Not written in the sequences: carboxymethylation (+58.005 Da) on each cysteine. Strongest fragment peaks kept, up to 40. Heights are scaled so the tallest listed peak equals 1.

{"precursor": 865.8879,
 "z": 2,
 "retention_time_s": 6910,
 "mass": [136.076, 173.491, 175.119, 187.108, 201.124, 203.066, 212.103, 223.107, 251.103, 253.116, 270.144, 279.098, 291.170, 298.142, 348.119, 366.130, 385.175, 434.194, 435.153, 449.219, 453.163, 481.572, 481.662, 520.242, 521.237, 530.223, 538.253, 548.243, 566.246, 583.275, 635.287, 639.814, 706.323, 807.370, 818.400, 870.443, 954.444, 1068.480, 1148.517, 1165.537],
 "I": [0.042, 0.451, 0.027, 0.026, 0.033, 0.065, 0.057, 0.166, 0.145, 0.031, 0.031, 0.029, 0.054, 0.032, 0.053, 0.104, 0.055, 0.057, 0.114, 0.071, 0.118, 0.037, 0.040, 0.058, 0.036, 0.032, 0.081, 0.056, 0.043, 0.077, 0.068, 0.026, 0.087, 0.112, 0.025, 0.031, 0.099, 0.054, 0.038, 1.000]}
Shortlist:
* SYDSLPNFTAADCLR [99%]
Modifications: only the fixed ones
Formula: C74H111N19O27S
Precursor error: -0.3 ppm
Matched intensity: 74%
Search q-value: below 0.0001
Order taken from the database: S1-Y2, A11-D12, C13-L14
Fragment matches:
y1 +R: 175.119
y3 +CL: 449.219
y5 +AD: 635.287
y6 +A: 706.323
y7 +T: 807.370
y8 +F: 954.444
y9 +N: 1068.480
y10 +P: 1165.537
y10^2: 583.275
y11^2 +L: 639.814
b2 +SY: 251.103
b3 +D: 366.130
b4 +S: 453.163
b5 +L: 566.246
y10-NH3: 1148.517
b3-H2O: 348.119
b4-H2O: 435.153
b5-H2O: 548.243
a2: 223.107
a5: 538.253
int(SL): 201.124
int(DS): 203.066
int(PN): 212.103
int(YD): 279.098
imm. Y: 136.076

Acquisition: Material from Homo sapiens was analysed. Experimental condition: material: immortalized podocytes, streptavidin pulldown; treatment: BioID bait Cdc42; genotype: wild type. Protease: trypsin. Instrument: Orbitrap Fusion.